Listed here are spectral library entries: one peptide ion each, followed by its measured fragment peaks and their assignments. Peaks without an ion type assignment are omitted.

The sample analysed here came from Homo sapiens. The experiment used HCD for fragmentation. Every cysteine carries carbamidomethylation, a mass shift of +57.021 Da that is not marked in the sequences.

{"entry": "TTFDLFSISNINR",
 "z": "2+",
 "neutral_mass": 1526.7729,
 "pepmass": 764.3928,
 "mz": [120.081, 175.107, 175.119, 185.092, 203.103, 263.103, 272.136, 289.162, 332.161, 364.150, 376.187, 402.246, 447.188, 465.198, 516.291, 550.290, 560.272, 578.283, 603.321, 707.339, 716.406, 725.352, 786.415, 803.437, 933.487, 950.506, 1063.592, 1178.616, 1325.686],
 "intensity": [18, 9, 6, 7, 17, 5, 4, 16, 11, 10, 10, 8, 9, 20, 26, 6, 17, 10, 88, 8, 34, 6, 5, 100, 5, 81, 15, 12, 8],
 "ion": ["imm(F)", "a2", "y1", "b2-H2O", "b2", "FD internal", "y2-NH3", "y2", "b3-H2O", "TFD internal", "FDL internal", "y3", "b4-H2O", "b4", "y4", "a5", "b5-H2O", "b5", "y5", "b6-H2O", "y6", "b6", "y7-NH3", "y7", "y8-NH3", "y8", "y9", "y10", "y11"]}
Probability: 99%

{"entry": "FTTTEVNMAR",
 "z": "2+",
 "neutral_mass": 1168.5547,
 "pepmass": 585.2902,
 "mz": [120.082, 175.108, 175.121, 185.094, 203.104, 221.131, 231.117, 246.158, 249.126, 332.163, 377.202, 452.229, 491.243, 590.312, 719.357, 820.404, 921.455, 1022.497],
 "intensity": [43, 5, 12, 15, 5, 43, 18, 4, 20, 6, 5, 4, 31, 46, 53, 52, 100, 19],
 "ion": ["imm(F)", "TT-CO internal", "y1", "TT-H2O internal", "TT internal", "a2", "b2-H2O", "y2", "b2", "b3-H2O", "y3", "y8-H2O²⁺", "y4", "y5", "y6", "y7", "y8", "y9"]}
Probability: 99%

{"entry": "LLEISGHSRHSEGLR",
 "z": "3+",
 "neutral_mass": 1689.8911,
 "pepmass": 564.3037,
 "mz": [110.071, 173.128, 175.119, 183.113, 199.181, 201.124, 215.139, 227.175, 243.134, 345.224, 356.219, 474.266, 568.288, 611.807, 668.352, 723.859, 732.869, 789.414],
 "intensity": [20, 18, 46, 14, 75, 15, 16, 31, 8, 22, 7, 21, 14, 43, 45, 24, 100, 26],
 "ion": ["imm(H)", "IS-CO internal", "y1", "IS-H2O internal", "a2", "IS internal", "LE-CO internal", "b2", "LE internal", "y3", "b3", "y4", "y10²⁺", "y11²⁺", "y12²⁺", "y13-H2O²⁺", "y13²⁺", "y14²⁺"]}
Probability: 99%

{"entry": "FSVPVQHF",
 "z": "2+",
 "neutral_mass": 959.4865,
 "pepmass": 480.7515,
 "mz": [110.071, 120.081, 169.134, 197.129, 207.113, 217.097, 235.108, 266.125, 285.135, 303.145, 314.166, 316.165, 325.187, 365.193, 413.193, 414.177, 431.203, 462.245, 530.272, 627.325, 726.400],
 "intensity": [22, 100, 15, 14, 53, 47, 45, 10, 12, 91, 32, 10, 45, 8, 24, 45, 16, 24, 15, 79, 8],
 "ion": ["imm(H)", "imm(F)", "VP-CO internal", "VP internal", "a2", "b2-H2O", "b2", "QH internal", "y2-H2O", "y2", "y5²⁺", "b3-H2O", "PVQ internal", "VQH internal", "y3-H2O", "y3-NH3", "y3", "PVQH internal", "y4", "y5", "y6"]}
Probability: 99%